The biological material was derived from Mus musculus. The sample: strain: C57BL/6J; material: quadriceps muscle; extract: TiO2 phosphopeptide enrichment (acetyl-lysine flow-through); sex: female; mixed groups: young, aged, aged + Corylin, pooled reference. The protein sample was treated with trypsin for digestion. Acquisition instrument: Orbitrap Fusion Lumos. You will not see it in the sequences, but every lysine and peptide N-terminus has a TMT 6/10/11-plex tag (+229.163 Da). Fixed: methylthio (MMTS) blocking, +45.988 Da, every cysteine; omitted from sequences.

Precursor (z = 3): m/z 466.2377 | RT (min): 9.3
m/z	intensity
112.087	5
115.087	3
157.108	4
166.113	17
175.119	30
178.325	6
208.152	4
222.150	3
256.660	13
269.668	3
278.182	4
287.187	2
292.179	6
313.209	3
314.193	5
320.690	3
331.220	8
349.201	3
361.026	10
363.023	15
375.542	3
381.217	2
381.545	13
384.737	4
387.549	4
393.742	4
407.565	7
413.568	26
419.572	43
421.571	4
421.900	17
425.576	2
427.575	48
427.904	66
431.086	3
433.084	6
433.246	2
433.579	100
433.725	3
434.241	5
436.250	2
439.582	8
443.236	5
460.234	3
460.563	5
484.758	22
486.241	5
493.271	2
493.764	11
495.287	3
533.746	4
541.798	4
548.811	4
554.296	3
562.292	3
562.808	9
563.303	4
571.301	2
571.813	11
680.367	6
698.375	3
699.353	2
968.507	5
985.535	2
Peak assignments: 112.087 = imm R-NH3, 157.108 = y1-H2O, 166.113 = y2++, 175.119 = y1, 222.150 = b2++, 256.660 = b3-H3PO4++, 292.179 = b4-H3PO4++, 313.209 = y2-H2O, 314.193 = y2-NH3, 320.690 = b5-H3PO4++, 331.220 = y2, 349.201 = b6-H3PO4++, 433.579 = precursor-H3PO4+++, 460.234 = precursor-H2O+++, 460.563 = precursor-NH3+++, 484.758 = b9-H3PO4++, 486.241 = y4-NH3, 533.746 = b9++, 562.808 = b10-H3PO4++, 698.375 = y7-H2O, 699.353 = y7-NH3, 968.507 = b9-H3PO4
ID: RGS(ph)AGGVGDRR - secure, 99%
Theoretical neutral mass: 1395.6935 Da | Precursor error: -1.6 ppm | Share of listed intensity explained: 41% | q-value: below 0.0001 | From protein: Protein TMED8 (Tmed8, Q3UHI4) | Position in protein: 19-29 | Taxon: Mus musculus | Neutral mass: 1395.691 Da